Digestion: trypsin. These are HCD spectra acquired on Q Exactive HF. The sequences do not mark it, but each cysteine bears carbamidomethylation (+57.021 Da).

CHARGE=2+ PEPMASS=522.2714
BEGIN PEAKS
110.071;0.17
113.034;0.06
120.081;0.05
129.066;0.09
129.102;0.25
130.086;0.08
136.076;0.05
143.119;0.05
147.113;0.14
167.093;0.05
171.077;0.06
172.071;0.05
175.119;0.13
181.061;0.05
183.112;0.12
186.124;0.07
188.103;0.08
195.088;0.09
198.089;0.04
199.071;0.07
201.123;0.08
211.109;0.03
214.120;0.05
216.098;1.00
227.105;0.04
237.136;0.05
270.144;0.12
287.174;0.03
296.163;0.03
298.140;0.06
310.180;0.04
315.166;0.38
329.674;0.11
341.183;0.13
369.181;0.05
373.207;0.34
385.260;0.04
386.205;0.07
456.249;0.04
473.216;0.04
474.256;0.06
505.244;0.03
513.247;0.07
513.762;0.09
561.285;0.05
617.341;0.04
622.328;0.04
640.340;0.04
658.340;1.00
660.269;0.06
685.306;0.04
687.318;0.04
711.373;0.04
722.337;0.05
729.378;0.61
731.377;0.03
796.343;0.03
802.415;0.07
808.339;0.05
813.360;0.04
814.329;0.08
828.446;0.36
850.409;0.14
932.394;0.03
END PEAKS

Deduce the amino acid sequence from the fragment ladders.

In neutral form, the 2+ precursor at m/z 522.2714 has a mass of 1042.528 Da.

With water plus a proton (19.018) as the starting point, the y ladder from the C-terminus reads:
y1 147.113: +128.095 = K
y3 373.207: +226.094 = maybe E + P; order not shown
y4 474.256: +101.049 = T
y5 561.285: +87.029 = S
y6 658.340: +97.055 = P
y7 729.378: +71.038 = A
y8 828.446: +99.068 = V
Going from the last y ion to the whole peptide (MH+): 215.09 = maybe N + T, or Q + S; order not shown

The b ladder begins at 1.007 (a proton) and is read from the N-terminus:
b2 216.098: +215.091 = maybe N + T, or Q + S; order not shown
b3 315.166: +99.068 = V
b4 386.205: +71.039 = A

Result: [215.091 Da]VAPST[226.094 Da]K, incomplete where a mass is shown.

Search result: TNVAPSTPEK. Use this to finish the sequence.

Gap 215.091 -> TN (215.091)
Gap 226.094 -> PE (226.095)
Its calculated mass is 1042.529 Da, and the precursor gives 1042.528.

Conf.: 99%
Peaks accounted for:
129.102  y1-H2O
130.086  y1-NH3
147.113  y1
186.124  internal NV-CO
188.103  a2
198.089  b2-H2O
199.071  b2-NH3
214.120  internal NV
216.098  b2
287.174  a3
298.140  b3-NH3
315.166  b3
329.674  y6^2+
373.207  y3
386.205  b4
456.249  y4-H2O
474.256  y4
513.762  precursor-NH3^2+
561.285  y5
658.340  y6
711.373  y7-H2O
729.378  y7
828.446  y8